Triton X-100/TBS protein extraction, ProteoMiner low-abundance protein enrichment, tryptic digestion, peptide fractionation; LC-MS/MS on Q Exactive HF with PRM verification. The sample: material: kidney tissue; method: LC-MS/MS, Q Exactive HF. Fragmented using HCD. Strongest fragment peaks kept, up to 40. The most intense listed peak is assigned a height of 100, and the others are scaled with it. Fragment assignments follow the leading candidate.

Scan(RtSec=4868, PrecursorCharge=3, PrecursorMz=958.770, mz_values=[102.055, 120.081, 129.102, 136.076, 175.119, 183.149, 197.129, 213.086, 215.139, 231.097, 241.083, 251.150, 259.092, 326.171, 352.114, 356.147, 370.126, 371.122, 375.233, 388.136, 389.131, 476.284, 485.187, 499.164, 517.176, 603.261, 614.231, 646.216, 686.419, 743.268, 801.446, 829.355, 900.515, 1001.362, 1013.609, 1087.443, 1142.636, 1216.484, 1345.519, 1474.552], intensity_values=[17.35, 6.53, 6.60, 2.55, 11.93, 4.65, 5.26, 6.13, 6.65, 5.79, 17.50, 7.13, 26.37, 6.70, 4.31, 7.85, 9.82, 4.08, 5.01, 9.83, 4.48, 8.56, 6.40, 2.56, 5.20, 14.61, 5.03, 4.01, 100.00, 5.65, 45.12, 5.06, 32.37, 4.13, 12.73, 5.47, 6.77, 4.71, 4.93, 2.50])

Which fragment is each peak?
175.119 y1
375.233 y3
476.284 y4
686.419 y6
801.446 y7
900.515 y8
1142.636 y10
215.139 b2
603.261 b6
829.355 b8
1087.443 b10
1216.484 b11
1345.519 b12
197.129 b2-H2O
326.171 b3-H2O
213.086 DP internal
231.097 TE internal
241.083 EE-H2O internal
259.092 EE internal
356.147 PEE internal
370.126 EEE-H2O internal
388.136 EEE internal
389.131 ESGD internal
485.187 PEEE internal
517.176 EEEE internal
614.231 PEEEE internal
743.268 PEEEEE internal
102.055 immonium E

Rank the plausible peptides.
1. LTESGDPEEEEEEEEELVDPLTTVR 0.99

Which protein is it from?
Cytochrome b-c1 complex subunit 6-like, mitochondrial (UQCRHL, A0A096LP55), residues 10 to 34; number of other genes with the same peptide: 1.

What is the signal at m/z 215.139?
m/z 215.139: b2, the first 2 residues (LT), charge 1+.